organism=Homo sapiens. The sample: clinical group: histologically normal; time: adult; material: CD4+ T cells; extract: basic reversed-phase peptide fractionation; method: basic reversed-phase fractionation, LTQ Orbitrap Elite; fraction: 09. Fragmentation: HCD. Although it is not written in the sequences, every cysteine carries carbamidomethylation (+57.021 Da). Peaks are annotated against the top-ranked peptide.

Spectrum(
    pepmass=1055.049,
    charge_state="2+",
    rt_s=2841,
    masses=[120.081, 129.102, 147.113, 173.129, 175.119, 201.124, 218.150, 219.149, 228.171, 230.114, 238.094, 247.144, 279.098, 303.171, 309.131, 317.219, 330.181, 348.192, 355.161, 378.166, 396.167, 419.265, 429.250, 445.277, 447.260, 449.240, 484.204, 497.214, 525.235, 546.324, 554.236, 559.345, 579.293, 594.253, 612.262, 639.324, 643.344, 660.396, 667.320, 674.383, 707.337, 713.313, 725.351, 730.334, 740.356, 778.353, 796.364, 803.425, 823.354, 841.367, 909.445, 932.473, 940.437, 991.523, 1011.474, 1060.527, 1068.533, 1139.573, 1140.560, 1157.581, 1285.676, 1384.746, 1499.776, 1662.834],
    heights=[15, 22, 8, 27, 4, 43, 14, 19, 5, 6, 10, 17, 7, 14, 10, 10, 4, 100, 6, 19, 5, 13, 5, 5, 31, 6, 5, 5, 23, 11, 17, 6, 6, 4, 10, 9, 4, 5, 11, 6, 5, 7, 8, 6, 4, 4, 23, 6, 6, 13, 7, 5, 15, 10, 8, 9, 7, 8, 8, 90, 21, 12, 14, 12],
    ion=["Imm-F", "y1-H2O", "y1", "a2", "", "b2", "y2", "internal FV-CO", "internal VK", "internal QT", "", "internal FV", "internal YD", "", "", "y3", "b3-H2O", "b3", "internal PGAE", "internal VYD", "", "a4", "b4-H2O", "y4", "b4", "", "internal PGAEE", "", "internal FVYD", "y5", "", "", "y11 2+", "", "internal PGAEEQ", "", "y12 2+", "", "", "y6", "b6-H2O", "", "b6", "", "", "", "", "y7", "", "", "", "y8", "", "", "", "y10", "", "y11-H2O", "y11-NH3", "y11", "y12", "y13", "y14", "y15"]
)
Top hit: SIFVYDVKPGAEEQTQVAK
Probability correct: 99%
PTMs: none | Chemical formula: C95H149N23O31 | Calculated mass: 2108.0790 Da | From protein: N-terminal kinase-like protein (SCYL1, Q96KG9) | Protein positions: 44-62 | Measured neutral mass: 2108.083 Da